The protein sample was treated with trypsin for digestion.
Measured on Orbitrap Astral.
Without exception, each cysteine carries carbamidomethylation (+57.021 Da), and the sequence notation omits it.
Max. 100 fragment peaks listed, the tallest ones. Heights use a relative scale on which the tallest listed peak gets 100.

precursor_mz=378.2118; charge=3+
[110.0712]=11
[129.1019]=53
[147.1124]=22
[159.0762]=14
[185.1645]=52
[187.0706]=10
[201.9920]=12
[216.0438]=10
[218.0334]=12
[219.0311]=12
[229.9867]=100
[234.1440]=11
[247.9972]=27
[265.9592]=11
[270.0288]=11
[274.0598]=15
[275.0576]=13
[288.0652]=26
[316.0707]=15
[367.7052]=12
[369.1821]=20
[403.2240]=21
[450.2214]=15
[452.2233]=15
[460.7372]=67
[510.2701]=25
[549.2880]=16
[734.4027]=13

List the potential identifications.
{"LVDAGKVDTSK": "99%"}

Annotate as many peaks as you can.
460.7372 (y9++), 129.1019 (y1-H2O), 185.1645 (a2), 510.2701 (y10++), 147.1124 (y1), 403.2240 (y8++), 549.2880 (y5), 450.2214 (y4), 452.2233 (y9-NH3++), 159.0762 (internal-DA-CO), 734.4027 (y7), 367.7052 (y7++), 234.1440 (y2), 187.0706 (internal-DA)